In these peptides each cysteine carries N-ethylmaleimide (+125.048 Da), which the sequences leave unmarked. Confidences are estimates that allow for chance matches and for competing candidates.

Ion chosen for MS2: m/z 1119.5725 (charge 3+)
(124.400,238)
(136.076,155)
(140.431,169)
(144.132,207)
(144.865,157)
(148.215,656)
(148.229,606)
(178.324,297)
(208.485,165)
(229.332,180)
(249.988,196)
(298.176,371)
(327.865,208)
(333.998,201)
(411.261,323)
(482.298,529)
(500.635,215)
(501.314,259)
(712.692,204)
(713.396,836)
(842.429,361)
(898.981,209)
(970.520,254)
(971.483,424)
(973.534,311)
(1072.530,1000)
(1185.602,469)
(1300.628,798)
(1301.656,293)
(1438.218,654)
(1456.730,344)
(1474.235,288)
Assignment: SPLLAPFRPAAANGSYLSSGVDITEEPDQVVR - 0.90
Mods: none
Molecular formula: C148H234N40O49
Mass error: -2.7 ppm
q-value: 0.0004
Protein: Putative amino acid transporter (FGENESH: predicted gene_8.428, A0A0K3CJ85)
Assigned peaks: 1072.53 [y9] | 713.40 [y6] | 1300.63 [y11] | 1438.22 [y27(2+)] | 482.30 [b5] | 1185.60 [y10] | 971.48 [y8] | 298.18 [b3] | 842.43 [y7] | 1456.73 [y13] | 411.26 [b4] | 501.31 [y4] | 898.98 [b18-NH3(2+)] | 136.08 [imm(Y)]

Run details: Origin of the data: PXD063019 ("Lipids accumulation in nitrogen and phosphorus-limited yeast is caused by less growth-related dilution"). The study's record names Yarrowia lipolytica and Rhodotorula toruloides. Sample conditions: strain: IFO0880; material: cells; method: label-free data-dependent acquisition, Orbitrap Fusion Lumos. Proteins were cut into peptides with trypsin. Spectra were acquired by HCD fragmentation.